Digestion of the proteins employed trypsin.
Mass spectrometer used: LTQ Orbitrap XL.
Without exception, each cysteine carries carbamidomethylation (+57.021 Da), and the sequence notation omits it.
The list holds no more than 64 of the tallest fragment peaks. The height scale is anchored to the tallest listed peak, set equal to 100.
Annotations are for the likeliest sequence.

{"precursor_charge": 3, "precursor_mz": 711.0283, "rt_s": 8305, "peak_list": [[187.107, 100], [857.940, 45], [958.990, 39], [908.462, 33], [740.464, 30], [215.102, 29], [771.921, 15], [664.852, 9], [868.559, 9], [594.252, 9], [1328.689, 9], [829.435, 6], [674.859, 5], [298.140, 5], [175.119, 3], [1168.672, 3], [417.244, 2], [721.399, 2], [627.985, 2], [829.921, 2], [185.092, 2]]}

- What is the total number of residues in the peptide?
  The peptide is 19 residues long.

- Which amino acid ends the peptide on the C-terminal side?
  That is arginine (R).

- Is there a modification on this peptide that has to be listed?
  Nope.

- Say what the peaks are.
  175.119 (y1), 417.244 (y3), 740.464 (y6), 868.559 (y7), 1168.672 (y10), 1328.689 (y11), 664.852 (y11++), 721.399 (y12++), 771.921 (y13++), 829.435 (y14++), 857.940 (y15++), 908.462 (y16++), 958.990 (y17++), 215.102 (b2), 298.140 (b3-H2O), 187.107 (a2)

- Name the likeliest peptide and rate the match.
  DVTTGDTLCNADKPIILER
Probability correct: 99%

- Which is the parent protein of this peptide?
  Elongation factor G 1 (fusA, Q88QN8), residues 399 to 417.